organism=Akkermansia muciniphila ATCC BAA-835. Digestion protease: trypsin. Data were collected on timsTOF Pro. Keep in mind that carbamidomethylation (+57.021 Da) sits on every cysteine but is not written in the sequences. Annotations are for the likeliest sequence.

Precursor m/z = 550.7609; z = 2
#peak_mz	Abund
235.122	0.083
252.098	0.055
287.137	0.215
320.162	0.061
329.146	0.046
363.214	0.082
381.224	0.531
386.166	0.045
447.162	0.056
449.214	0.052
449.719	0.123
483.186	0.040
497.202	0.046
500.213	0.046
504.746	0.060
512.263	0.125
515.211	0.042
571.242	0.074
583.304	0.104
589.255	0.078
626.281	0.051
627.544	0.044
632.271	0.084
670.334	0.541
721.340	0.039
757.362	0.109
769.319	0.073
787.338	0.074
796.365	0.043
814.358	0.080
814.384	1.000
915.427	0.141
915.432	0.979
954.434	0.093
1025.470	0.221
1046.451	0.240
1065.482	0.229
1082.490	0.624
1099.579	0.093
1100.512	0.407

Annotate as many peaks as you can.
814.384,y8
915.432,y9
670.334,y6
381.224,y3
1100.512,parent
1025.470,y10-H2O
287.137,b3
512.263,y4
757.362,y7
583.304,y5
363.214,y3-H2O
589.255,b7
571.242,b7-H2O
449.214,y9-H2O 2+
500.213,b6-H2O
796.365,y8-H2O

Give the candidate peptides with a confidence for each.
* GQTGSSAMPHK, confident

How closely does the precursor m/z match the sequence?
The m/z calculates to 550.7613, so the error is -0.7 ppm.

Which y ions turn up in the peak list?
y3, y4, y5, y6, y7, y8 and y9.

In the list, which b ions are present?
b3 and b7.